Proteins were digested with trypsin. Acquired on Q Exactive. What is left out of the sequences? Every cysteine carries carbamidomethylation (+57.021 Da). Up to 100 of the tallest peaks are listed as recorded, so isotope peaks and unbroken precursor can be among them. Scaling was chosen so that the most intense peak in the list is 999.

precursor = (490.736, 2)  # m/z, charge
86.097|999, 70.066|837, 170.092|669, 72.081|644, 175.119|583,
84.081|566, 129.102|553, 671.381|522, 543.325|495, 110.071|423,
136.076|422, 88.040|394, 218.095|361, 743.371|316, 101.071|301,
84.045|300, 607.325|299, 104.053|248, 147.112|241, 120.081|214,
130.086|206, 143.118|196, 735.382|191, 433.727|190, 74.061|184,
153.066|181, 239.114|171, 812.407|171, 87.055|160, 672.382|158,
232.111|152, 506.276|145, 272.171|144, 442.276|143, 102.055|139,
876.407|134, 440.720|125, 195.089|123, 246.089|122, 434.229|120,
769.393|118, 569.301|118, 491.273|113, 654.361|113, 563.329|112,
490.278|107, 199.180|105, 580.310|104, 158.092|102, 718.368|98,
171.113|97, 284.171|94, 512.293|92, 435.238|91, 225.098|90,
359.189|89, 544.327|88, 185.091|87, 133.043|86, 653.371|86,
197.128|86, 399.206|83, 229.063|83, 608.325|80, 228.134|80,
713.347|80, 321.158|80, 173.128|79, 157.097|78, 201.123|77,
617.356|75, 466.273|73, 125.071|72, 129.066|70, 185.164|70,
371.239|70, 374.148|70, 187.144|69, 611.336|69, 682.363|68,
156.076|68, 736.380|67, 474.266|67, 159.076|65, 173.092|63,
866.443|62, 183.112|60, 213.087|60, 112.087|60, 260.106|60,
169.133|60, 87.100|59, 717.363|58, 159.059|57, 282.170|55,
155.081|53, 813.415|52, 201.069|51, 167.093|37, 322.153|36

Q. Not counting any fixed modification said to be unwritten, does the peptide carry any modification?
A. Yes. Modification entry: oxidation on M7.

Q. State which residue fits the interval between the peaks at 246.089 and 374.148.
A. Observed 128.059, residue mass 128.059, matched to glutamine (Q).

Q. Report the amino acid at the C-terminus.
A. Residue: arginine (R).

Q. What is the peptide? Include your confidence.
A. NMQTALM[Oxidation]R
Chance of being right: 0.99

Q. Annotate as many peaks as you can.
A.
immonium L/I: 86.097
y1: 175.119
y6-CH4SO: 671.381
y5-CH4SO: 543.325
a2: 218.095
immonium Q: 101.071
immonium Q-NH3: 84.045
y5: 607.325
immonium M: 104.053
y6: 735.382
immonium T: 74.061
a1: 87.055
y6-CH4SO iso1: 672.382
y4: 506.276
y4-CH4SO: 442.276
b2: 246.089
y1-NH3: 158.092
y3: 435.238
y6-H2O++: 359.189
y5-CH4SO iso1: 544.327
b2-NH3: 229.063
y5 iso1: 608.325
y3-CH4SO: 371.239
b3: 374.148
y6 iso1: 736.380
immonium R-NH3: 112.087
immonium L/I iso1: 87.100
y6-H2O: 717.363
y2: 322.153

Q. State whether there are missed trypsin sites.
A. Zero missed sites.

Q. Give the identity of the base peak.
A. The signal at m/z 86.097 is annotated immonium L/I: the immonium ion of leucine or isoleucine.

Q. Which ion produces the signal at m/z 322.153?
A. At m/z 322.153: y2, corresponding to the last 2 residues (MR), charge 1+.

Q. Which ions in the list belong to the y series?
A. y1, y2, y3, y4, y5 and y6.